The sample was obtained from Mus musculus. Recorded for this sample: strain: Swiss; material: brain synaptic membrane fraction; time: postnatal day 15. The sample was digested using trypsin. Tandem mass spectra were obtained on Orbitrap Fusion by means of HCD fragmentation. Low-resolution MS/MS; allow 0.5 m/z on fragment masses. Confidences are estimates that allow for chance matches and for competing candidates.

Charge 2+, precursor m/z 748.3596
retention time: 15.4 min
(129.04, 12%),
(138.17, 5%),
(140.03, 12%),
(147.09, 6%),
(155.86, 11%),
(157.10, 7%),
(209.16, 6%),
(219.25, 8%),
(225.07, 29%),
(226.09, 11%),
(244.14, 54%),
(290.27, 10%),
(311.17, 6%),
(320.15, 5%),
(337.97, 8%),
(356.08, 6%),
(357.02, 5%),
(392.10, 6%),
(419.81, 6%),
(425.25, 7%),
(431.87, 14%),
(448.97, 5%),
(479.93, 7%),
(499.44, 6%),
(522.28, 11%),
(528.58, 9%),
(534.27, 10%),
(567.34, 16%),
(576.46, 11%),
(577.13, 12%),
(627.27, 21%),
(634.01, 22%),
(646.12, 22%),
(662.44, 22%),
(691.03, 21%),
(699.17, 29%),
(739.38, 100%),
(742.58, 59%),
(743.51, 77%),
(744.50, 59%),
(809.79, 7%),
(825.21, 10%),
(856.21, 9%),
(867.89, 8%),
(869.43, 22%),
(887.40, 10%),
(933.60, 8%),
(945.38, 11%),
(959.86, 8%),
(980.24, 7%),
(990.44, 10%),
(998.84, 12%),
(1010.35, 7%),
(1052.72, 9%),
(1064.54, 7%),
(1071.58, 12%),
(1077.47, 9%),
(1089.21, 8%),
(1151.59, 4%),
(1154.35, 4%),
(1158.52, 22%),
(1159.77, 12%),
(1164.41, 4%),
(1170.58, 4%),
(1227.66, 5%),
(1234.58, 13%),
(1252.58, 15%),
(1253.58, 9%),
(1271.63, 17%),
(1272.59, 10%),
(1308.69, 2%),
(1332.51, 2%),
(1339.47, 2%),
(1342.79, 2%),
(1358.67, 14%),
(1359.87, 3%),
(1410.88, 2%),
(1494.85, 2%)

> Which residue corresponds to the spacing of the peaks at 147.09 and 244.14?
Observed 97.05, residue mass 97.05, matched to proline (P).

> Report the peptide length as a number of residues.
14 residues.

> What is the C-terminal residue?
Lysine, i.e. K.

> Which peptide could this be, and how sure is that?
#1 HSISSDHSNVSTPK: very high, 99%

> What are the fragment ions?
y1-18 (129.04), y1 (147.09), b2 (225.07), y2 (244.14), b3-18 (320.15), b4 (425.25), b11^2+ (576.46), b6 (627.27), precursor-18^2+ (739.38), y8 (869.43), b10 (1064.54), y10 (1071.58), b11 (1151.59), y11 (1158.52), b12-18 (1234.58), b12 (1252.58), y12 (1271.63), y12 iso1 (1272.59), b13-17 (1332.51), y13 (1358.67)